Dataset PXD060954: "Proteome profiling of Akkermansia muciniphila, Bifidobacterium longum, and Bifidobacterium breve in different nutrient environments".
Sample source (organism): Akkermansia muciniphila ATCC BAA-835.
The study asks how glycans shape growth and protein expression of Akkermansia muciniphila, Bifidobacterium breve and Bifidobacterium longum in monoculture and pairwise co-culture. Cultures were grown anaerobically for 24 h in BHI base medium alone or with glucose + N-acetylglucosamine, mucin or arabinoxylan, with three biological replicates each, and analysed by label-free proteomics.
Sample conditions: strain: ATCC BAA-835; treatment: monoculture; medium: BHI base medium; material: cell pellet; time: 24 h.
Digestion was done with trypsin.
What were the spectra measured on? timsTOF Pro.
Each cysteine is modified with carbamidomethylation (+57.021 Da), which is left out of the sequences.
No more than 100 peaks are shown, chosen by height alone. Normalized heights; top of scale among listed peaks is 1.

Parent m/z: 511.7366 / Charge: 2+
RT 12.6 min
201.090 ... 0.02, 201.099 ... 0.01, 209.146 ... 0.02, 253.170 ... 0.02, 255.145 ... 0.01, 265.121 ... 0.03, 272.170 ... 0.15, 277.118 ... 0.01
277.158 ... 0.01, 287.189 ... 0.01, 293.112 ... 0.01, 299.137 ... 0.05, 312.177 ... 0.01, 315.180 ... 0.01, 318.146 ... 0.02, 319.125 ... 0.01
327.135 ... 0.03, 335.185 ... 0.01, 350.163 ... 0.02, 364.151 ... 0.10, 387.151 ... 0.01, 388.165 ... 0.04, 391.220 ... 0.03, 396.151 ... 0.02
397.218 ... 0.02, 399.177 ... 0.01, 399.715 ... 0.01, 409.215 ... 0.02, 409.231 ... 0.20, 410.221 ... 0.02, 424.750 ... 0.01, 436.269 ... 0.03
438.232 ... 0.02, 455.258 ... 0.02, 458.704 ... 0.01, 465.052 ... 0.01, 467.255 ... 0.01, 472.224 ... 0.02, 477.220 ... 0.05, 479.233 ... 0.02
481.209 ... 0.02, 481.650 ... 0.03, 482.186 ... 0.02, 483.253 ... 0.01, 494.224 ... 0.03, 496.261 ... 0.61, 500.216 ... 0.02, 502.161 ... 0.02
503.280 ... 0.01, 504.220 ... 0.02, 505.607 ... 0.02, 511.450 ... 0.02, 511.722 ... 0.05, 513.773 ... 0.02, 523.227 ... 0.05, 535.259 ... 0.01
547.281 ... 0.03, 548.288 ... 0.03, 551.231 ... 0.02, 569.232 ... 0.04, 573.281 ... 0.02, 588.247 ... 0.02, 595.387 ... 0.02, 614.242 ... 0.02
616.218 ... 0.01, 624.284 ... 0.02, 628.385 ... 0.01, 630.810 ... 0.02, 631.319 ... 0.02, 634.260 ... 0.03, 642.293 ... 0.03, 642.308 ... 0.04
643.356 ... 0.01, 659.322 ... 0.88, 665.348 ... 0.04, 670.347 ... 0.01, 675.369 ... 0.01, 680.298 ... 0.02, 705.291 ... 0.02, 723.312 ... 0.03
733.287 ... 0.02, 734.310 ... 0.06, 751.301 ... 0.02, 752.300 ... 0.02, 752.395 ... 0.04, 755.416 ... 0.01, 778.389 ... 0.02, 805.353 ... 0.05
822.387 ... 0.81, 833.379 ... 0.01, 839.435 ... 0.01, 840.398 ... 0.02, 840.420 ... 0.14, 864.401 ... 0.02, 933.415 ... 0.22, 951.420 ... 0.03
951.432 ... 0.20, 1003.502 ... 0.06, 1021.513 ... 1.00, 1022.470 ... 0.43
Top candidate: AEYYSHPR
Reliability: 99%
PTMs: none | Chemical formula: C46H63N13O14 | Protein: Catalase (Amuc_2070, B2UPA8) | Specificity: one end was not made by the enzyme | Order not shown by the fragments: P7-R8
Identified fragments:
201.090 b2
255.145 y2-NH3
272.170 y2
293.112 internal EY
299.137 internal YY-CO
327.135 internal YY
364.151 b3
391.220 y3-H2O
409.231 y3
479.233 y4-NH3
496.261 y4
614.242 b5
642.293 y5-NH3
659.322 y5
723.312 a6
733.287 b6-H2O
751.301 b6
805.353 y6-NH3
822.387 y6
933.415 y7-H2O
951.432 y7
1022.470 precursor